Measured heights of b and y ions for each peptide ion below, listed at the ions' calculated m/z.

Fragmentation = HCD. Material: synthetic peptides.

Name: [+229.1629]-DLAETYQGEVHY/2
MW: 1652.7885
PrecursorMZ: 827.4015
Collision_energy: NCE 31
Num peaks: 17
182.081 5 y1
319.140 100 y2
345.197 20 b1
418.208 15 y3
458.281 12 b2
529.318 15 b3
547.251 1 y4
604.273 7 y5
658.361 69 b4
736.865 15 b11²⁺
759.409 35 b5
922.472 18 b6
996.442 2 y8
1050.531 13 b7
1107.552 8 b8
1236.595 26 b9
1335.663 12 b10

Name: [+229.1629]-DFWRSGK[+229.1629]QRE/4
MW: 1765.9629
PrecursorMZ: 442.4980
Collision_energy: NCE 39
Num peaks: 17
148.060 7 y1
304.162 3 y2
345.197 100 b1
363.882 1 y7³⁺
395.243 3 y4²⁺
417.727 10 b4²⁺
423.753 13 y5²⁺
425.909 5 y8³⁺
445.924 13 b7³⁺
467.269 47 y6²⁺
474.932 35 y9³⁺
488.610 23 b8³⁺
489.753 2 b6²⁺
492.266 45 b2
545.320 3 y7²⁺
678.345 6 b3
711.894 2 y9²⁺

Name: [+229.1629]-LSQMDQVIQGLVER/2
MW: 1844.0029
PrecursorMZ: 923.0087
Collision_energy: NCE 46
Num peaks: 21
175.119 97 y1
304.162 13 y2
343.254 66 b1
403.230 10 y3
430.286 47 b2
516.314 7 y4
558.345 61 b3
573.336 18 y5
689.385 23 b4
701.394 10 y6
804.412 100 b5
814.478 11 y7
913.547 7 y8
932.471 71 b6
1031.539 20 b7
1041.605 30 y9
1144.623 4 b8
1156.632 4 y10
1287.673 3 y11
1415.731 1 y12
1502.763 4 y13

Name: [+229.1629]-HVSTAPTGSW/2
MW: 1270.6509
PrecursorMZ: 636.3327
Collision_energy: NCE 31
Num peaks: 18
205.097 24 y1
292.129 14 y2
349.151 3 y3
363.211 14 b5²⁺
367.229 11 b1
411.737 3 b6²⁺
450.198 2 y4
462.261 3 b7²⁺
466.298 16 b2
490.772 4 b8²⁺
547.251 30 y5
553.330 9 b3
618.288 4 y6
654.377 27 b4
725.414 100 b5
923.515 13 b7
980.536 9 b8
1067.568 9 b9

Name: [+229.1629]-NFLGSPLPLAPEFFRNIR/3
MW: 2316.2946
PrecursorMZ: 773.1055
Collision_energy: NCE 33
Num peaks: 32
175.119 99 y1
279.677 4 y4²⁺
288.203 11 y2
344.213 72 b1
353.211 5 y5²⁺
402.246 14 y3
426.746 69 y6²⁺
491.282 66 b2
539.793 66 y8²⁺
558.347 1 y4
575.312 31 y9²⁺
604.366 50 b3
661.387 31 b4
680.380 87 y11²⁺
705.415 3 y5
736.922 2 y12²⁺
748.419 100 b5
785.449 41 y13²⁺
828.965 11 y14²⁺
852.484 6 y6
857.475 45 y15²⁺
914.017 29 y16²⁺
958.556 83 b7
987.552 25 y17²⁺
1015.557 10 b16²⁺
1072.099 17 b17²⁺
1078.579 27 y8
1149.616 5 y9
1168.693 6 b9
1239.730 7 b10
1262.700 3 y10
1359.753 5 y11

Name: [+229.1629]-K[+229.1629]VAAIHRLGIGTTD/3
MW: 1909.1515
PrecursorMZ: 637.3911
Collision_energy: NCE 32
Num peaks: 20
134.045 24 y1
235.092 60 y2
294.218 60 b1²⁺
343.752 63 b2²⁺
379.270 89 b3²⁺
414.789 100 b4²⁺
471.331 58 b5²⁺
485.259 15 y9²⁺
539.860 23 b6²⁺
617.911 18 b7²⁺
759.506 12 b10²⁺
788.017 33 b11²⁺
832.452 30 y8
838.540 14 b12²⁺
941.655 15 b5
969.511 31 y9
1082.595 18 y10
1153.632 26 y11
1224.670 23 y12
1323.738 16 y13

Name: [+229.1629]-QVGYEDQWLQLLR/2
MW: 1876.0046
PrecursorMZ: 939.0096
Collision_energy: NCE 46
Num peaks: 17
175.119 58 y1
288.203 10 y2
358.229 100 b1
401.287 8 y3
457.297 29 b2
514.319 35 b3
529.346 6 y4
642.430 5 y5
677.382 22 b4
806.425 16 b5
828.509 4 y6
921.452 40 b6
956.568 18 y7
1049.510 21 b7
1071.595 4 y8
1235.589 2 b8
1420.722 2 y11

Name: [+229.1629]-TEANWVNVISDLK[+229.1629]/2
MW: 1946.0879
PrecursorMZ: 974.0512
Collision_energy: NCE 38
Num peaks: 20
331.218 24 b1
376.276 68 y1
460.260 46 b2
489.360 100 y2
531.298 30 b3
604.387 18 y3
645.341 70 b4
691.419 44 y4
804.503 27 y5
831.420 51 b5
903.571 14 y6
930.488 32 b6
1017.614 27 y7
1044.531 31 b7
1116.683 15 y8
1143.600 20 b8
1256.684 7 b9
1458.743 8 b11
1487.842 4 y11
1616.885 4 y12

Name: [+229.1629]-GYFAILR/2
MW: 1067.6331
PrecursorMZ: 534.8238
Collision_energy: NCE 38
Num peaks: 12
175.119 100 y1
287.192 8 b1
288.203 5 y2
401.287 3 y3
450.255 15 b2
472.324 5 y4
597.323 28 b3
619.393 5 y5
668.361 77 b4
781.445 36 b5
782.456 18 y6
894.529 8 b6

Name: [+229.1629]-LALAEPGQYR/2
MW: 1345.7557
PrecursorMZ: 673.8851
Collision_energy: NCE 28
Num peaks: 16
175.119 18 y1
338.182 4 y2
343.254 44 b1
414.291 32 b2
466.241 1 y3
527.375 25 b3
598.413 22 b4
620.315 100 y5
727.455 92 b5
749.358 6 y6
820.395 16 y7
881.529 3 b7
933.479 10 y8
1004.516 22 y9
1009.588 6 b8
1172.651 3 b9

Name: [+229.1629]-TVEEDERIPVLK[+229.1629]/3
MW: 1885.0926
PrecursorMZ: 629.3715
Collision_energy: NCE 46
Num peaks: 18
331.218 83 b1
376.276 100 y1
430.286 48 b2
477.837 12 y6²⁺
489.360 94 y2
542.358 37 y7²⁺
544.775 18 b7²⁺
559.329 55 b3
588.428 27 y3
599.871 2 y8²⁺
649.843 2 b9²⁺
664.393 1 y9²⁺
685.481 81 y4
688.371 28 b4
699.377 2 b10²⁺
798.565 10 y5
803.398 65 b5
932.441 18 b6

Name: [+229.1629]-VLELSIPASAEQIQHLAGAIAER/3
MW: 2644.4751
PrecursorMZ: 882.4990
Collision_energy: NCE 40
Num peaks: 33
175.119 24 y1
329.239 24 b1
375.199 7 y3
442.323 16 b2
469.264 6 y9²⁺
488.283 5 y4
559.320 5 y5
571.365 51 b3
616.341 25 y6
684.449 39 b4
687.378 54 y7
771.481 100 b5
797.421 1 y15²⁺
800.462 46 y8
881.466 4 y17²⁺
884.565 71 b6
937.521 47 y9
981.618 1 b7
1052.655 7 b8
1065.580 37 y10
1139.687 5 b9
1178.664 18 y11
1210.724 3 b10
1306.723 10 y12
1339.767 6 b11
1435.765 7 y13
1467.826 4 b12
1506.802 4 y14
1580.910 2 b13
1593.834 5 y15
1664.871 3 y16
1708.968 2 b14
1761.924 14 y17